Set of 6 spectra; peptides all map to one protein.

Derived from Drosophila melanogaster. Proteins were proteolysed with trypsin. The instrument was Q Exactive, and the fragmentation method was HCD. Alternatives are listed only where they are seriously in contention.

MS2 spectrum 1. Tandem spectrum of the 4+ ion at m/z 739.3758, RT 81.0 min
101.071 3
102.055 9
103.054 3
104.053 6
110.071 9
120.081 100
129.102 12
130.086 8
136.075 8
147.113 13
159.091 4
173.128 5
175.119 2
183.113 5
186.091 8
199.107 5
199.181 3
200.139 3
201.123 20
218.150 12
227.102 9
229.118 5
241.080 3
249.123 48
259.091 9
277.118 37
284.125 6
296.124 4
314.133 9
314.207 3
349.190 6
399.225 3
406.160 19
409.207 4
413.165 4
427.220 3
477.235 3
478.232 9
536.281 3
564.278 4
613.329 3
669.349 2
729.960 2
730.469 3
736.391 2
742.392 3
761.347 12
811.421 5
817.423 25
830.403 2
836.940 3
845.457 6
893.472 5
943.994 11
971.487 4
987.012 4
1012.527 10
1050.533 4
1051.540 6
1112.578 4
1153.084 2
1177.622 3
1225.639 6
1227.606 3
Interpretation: FEEVPESLHTIIRPGMFPLPADEMAK
ID confidence: near certain, 99%
Annotation: 102.055: immonium E, 104.053: immonium M, 110.071: immonium H, 120.081: immonium F, 129.102: y1-18, 130.086: y1-17, 147.113: y1, 199.107: PE-28 internal, 200.139: y2-18, 201.123: y2-17, 218.150: y2, 227.102: PE internal, 229.118: EV internal, 241.080: EE-18 internal, 249.123: a2, 259.091: EE internal, 277.118: b2, 284.125: PAD internal, 296.124: PES-18 internal, 314.133: PES internal, 349.190: y3, 406.160: b3, 413.165: PADE internal, 427.220: PESL internal, 478.232: y4, 564.278: PESLH internal, 761.347: y7, 817.423: y22^3, 893.472: y16^2, 943.994: y17^2, 971.487: y9, 1012.527: y18^2, 1112.578: y20^2, 1225.639: y22^2

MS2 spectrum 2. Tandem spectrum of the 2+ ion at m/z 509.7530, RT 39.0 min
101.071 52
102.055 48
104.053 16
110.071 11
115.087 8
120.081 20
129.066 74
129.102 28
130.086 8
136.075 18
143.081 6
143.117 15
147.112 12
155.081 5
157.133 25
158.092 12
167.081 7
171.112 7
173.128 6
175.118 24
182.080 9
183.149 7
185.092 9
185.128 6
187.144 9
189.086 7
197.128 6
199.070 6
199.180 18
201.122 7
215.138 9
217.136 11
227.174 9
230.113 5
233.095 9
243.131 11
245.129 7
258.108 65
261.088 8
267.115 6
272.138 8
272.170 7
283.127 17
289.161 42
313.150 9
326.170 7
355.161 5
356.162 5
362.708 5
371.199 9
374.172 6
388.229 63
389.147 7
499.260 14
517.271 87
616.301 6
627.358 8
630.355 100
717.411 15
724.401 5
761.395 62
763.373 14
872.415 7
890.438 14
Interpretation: GAEMLEVGGR
ID confidence: near certain, 99%
Annotation: 101.071: a2, 102.055: immonium E, 104.053: immonium M, 129.066: b2, 158.092: y1-17, 175.118: y1, 215.138: LE-28 internal, 217.136: ML-28 internal, 230.113: a3, 233.095: EM-28 internal, 243.131: LE internal, 245.129: ML internal, 258.108: b3, 261.088: EM internal, 272.138: y3-17, 289.161: y3, 356.162: EML-18 internal, 371.199: y4-17, 374.172: EML internal, 388.229: y4, 389.147: b4, 499.260: y5-18, 517.271: y5, 630.355: y6, 761.395: y7, 890.438: y8

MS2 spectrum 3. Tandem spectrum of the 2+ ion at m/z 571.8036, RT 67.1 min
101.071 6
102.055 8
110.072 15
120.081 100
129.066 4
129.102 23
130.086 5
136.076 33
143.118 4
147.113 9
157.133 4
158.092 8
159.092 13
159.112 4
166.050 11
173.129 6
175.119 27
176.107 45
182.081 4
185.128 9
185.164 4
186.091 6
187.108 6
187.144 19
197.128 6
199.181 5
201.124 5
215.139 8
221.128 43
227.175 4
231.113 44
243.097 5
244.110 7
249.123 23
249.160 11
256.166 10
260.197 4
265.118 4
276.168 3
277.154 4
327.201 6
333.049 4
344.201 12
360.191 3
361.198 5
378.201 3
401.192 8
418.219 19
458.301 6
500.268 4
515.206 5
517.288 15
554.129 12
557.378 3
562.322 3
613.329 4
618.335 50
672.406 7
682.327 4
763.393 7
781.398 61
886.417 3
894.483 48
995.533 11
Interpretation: FTLYTVGWR
ID confidence: near certain, 99%
Annotation: 120.081: immonium F, 136.076: immonium Y, 158.092: y1-17, 159.092: immonium W, 173.129: TV-28 internal, 175.119: y1, 187.144: TL-28 internal, 197.128: TL-18 internal, 201.124: TV internal, 215.139: TL internal, 221.128: a2, 231.113: b2-18, 244.110: GW internal, 249.123: b2, 249.160: LY-28 internal, 265.118: YT internal, 277.154: LY internal, 344.201: b3-18, 360.191: TLY-18 internal, 361.198: y2, 378.201: TLY internal, 401.192: y3-17, 418.219: y3, 517.288: y4, 618.335: y5, 763.393: y6-18, 781.398: y6, 894.483: y7, 995.533: y8

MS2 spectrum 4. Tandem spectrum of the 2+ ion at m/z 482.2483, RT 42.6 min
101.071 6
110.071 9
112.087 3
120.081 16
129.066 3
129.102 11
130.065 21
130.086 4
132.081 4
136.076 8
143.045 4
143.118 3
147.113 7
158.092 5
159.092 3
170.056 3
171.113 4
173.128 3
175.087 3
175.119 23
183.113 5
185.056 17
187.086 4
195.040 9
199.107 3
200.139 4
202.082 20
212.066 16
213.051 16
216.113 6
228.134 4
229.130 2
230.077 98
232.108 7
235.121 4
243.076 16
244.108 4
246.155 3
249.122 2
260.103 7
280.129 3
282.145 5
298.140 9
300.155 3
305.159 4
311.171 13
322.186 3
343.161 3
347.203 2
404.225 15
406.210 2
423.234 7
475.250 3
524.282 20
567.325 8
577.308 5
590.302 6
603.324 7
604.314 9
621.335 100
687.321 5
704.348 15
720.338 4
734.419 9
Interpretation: DNLPTTFR
ID confidence: near certain, 99%
Annotation: 112.087: immonium R-17, 120.081: immonium F, 158.092: y1-17, 171.113: PT-28 internal, 175.119: y1, 199.107: PT internal, 200.139: NL-28 internal, 202.082: a2, 212.066: b2-18, 213.051: b2-17, 228.134: NL internal, 230.077: b2, 249.122: TF internal, 282.145: PTT-18 internal, 300.155: PTT internal, 305.159: y2-17, 311.171: y5^2, 322.186: y2, 343.161: b3, 406.210: y3-17, 423.234: y3, 524.282: y4, 603.324: y5-18, 604.314: y5-17, 621.335: y5, 734.419: y6

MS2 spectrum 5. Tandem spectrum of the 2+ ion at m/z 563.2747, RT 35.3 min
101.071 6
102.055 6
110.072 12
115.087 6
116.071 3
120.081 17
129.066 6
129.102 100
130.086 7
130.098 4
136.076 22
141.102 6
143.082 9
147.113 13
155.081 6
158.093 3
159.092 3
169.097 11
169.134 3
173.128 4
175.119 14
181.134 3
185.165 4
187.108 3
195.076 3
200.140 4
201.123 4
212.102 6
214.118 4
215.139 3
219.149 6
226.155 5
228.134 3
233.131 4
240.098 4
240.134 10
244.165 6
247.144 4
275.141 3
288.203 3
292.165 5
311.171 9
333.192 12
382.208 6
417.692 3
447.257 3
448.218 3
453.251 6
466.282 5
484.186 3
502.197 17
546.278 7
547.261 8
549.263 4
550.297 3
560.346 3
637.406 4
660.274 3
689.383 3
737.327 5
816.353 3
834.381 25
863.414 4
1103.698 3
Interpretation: YKPGMTDWK
ID confidence: near certain, 99%
Annotation: 129.102: y1-18, 130.086: y1-17, 136.076: immonium Y, 147.113: y1, 159.092: immonium W, 292.165: b2, 333.192: y2, 417.692: y7^2, 448.218: y3, 502.197: PGMTD internal, 549.263: y4, 737.327: y6, 834.381: y7

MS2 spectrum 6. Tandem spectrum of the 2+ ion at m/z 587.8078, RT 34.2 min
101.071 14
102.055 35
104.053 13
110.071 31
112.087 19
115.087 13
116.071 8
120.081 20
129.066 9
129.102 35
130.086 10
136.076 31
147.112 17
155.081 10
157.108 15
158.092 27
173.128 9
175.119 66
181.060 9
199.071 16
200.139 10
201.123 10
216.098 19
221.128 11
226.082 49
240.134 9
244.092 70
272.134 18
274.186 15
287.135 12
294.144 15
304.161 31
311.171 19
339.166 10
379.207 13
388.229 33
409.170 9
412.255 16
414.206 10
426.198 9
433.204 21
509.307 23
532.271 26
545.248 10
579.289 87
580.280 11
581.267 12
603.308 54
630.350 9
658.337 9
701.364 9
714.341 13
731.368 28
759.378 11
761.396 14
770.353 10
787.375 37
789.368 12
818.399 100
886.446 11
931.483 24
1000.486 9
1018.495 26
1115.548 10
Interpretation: RGAEMLEVGGR
ID confidence: very likely, 90%
Annotation: 102.055: immonium E, 104.053: immonium M, 112.087: immonium R-17, 157.108: y1-18, 158.092: y1-17, 175.119: y1, 272.134: y3-17, 388.229: y4, 414.206: b4, 545.248: b5, 579.289: parent-17^2, 630.350: y6, 658.337: b6, 759.378: a7, 761.396: y7, 770.353: b7-17, 787.375: b7, 886.446: b8, 1000.486: b10, 1018.495: y10

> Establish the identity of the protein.
tRNA (cytosine(34)-C(5))-methyltransferase (Nsun2, Q9W4M9).

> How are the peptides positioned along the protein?
DNLPTTFR (67-74), RGAEMLEVGGR (307-317), GAEMLEVGGR (308-317), YKPGMTDWK (359-367), FEEVPESLHTIIRPGMFPLPADEMAK (380-405), FTLYTVGWR (642-650).

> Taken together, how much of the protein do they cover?
A total of 63 of 746 residues (8%).